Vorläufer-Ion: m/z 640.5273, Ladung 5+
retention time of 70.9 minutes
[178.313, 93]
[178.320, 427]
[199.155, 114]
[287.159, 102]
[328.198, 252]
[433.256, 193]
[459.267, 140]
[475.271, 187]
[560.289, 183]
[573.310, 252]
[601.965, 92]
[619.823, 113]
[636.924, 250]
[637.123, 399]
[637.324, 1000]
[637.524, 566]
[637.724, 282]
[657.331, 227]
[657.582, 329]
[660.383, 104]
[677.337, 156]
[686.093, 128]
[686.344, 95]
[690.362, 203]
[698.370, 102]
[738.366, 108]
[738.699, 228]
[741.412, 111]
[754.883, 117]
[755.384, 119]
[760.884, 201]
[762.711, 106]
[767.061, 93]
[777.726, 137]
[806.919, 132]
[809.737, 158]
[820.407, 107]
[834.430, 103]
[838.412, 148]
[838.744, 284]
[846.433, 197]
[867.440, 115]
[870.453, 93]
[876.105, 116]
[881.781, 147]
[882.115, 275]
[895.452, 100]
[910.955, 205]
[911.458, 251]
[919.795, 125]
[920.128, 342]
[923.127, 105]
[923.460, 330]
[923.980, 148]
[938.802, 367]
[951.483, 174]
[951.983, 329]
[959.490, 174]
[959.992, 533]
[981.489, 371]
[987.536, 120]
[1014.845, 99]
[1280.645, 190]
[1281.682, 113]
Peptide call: KWTNINGVGNHDLAPGEIATHSEAINGQVR [0.99]
Modified residues: none | Formula: C137H216N44O45 | Error: +1.1 ppm | Bond coverage: 16 of 29 | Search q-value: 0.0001 | Residues the ladder does not order: K1-T3, N4-I5, N6-V8, N10-H11, P15-G16, I18-S22, Q28-R30
Ion assignments:
m/z 287.159: y5²⁺
m/z 433.256: c3
m/z 459.267: y4
m/z 560.289: y16³⁺
m/z 573.310: y5
m/z 601.965: b17³⁺
m/z 619.823: c11²⁺
m/z 636.924: parent-H2O⁵⁺
m/z 637.123: parent-NH3⁵⁺
m/z 637.324: parent-NH3⁵⁺ iso1
m/z 637.524: parent-NH3⁵⁺ iso2
m/z 637.724: parent-NH3⁵⁺ iso3
m/z 660.383: c5
m/z 677.337: c12²⁺
m/z 690.362: z13²⁺
m/z 698.370: y13²⁺
m/z 738.366: z21³⁺
m/z 738.699: z21³⁺ iso1
m/z 741.412: z7
m/z 754.883: z14²⁺
m/z 755.384: z14²⁺ iso1
m/z 760.884: b14²⁺
m/z 762.711: y22³⁺
m/z 820.407: c23³⁺
m/z 838.412: b24³⁺
m/z 838.744: b24³⁺ iso1
m/z 846.433: c16²⁺
m/z 867.440: z17²⁺
m/z 870.453: z8
m/z 876.105: b25³⁺
m/z 881.781: c25³⁺
m/z 882.115: c25³⁺ iso1
m/z 910.955: c17²⁺
m/z 911.458: c17²⁺ iso1
m/z 919.795: c26³⁺
m/z 920.128: c26³⁺ iso1
m/z 923.127: z27³⁺
m/z 923.460: z27³⁺ iso1
m/z 923.980: z18²⁺
m/z 938.802: c27³⁺
m/z 981.489: z19²⁺
m/z 987.536: c9

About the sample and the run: Protease used: trypsin. Fragmentation type: EThcD.